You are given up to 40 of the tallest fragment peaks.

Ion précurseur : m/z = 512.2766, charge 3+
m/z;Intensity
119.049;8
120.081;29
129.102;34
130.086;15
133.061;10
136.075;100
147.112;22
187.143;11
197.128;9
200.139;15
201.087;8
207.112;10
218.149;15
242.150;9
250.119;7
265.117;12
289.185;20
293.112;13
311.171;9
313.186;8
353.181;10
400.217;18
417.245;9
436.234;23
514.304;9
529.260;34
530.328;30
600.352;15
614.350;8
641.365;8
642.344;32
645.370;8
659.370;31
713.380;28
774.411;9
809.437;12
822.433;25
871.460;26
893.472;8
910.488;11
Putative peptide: KAEAELAYELQAAK
Match confidence: 99%
Formula: C68H111N17O23
Monoisotopic mass: 1533.8039 Da
Error: +2.7 ppm
Intensity explained: 71%
Bonds covered: 11 of 13
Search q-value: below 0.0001
Order not fixed by the main ion series: K1-A2, E3-A4
What each peak is:
129.102  y1-H2O
130.086  y1-NH3
136.075  immonium Y
147.112  y1
200.139  b2
201.087  int(AE)
218.149  y2
242.150  int(LQ)
265.117  int(YE-CO)
289.185  y3
293.112  int(YE)
311.171  b3-H2O
313.186  int(LQA)
400.217  b4
417.245  y4
529.260  b5
530.328  y5
614.350  a6
641.365  y6-H2O
642.344  b6
659.370  y6
713.380  b7
822.433  y7
893.472  y8

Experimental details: The origin of the sample is Mytilus edulis. Sample details: material: digestive gland mitochondria; extract: phosphoprotein enrichment; treatment: hypoxia-reoxygenation (10 min anoxia, 15 min reoxygenation). Digestion of the proteins employed trypsin. Acquisition instrument: Q Exactive.